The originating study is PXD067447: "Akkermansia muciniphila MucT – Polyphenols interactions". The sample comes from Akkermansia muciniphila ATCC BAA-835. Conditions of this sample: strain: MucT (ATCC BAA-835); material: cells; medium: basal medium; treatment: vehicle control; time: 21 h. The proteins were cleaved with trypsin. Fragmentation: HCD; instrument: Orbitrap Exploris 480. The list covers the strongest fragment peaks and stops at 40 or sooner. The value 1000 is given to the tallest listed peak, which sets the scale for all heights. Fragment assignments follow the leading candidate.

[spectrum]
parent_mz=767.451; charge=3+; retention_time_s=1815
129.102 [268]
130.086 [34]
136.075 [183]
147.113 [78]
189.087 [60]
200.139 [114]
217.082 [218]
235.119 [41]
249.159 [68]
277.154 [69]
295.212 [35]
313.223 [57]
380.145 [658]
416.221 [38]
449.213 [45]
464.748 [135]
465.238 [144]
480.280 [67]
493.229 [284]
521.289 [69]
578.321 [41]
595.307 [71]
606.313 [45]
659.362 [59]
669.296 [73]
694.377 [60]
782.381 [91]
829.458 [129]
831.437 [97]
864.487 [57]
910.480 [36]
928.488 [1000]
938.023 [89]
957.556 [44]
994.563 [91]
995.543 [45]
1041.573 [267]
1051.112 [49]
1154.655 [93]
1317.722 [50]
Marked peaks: 147.113 -> y1 +K; 829.458 -> y7; 957.556 -> y8 +K; 864.487 -> y15^2; 938.023 -> y16^2 +F; 994.563 -> y17^2 +L; 1051.112 -> y18^2 +I; 200.139 -> b2 +AK; 313.223 -> b3 +I; 129.102 -> y1-18; 130.086 -> y1-17; 295.212 -> b3-18; 136.075 -> Imm-Y
Suggested sequence: AKILFLESNTLLKPAIHTYK 0.90
Matched intensity: 24%
Cleavages seen: 7 of 19
Observed mass: 2299.331 Da
Order not shown by the fragments: A1-K2, L6-L12, P14-Y19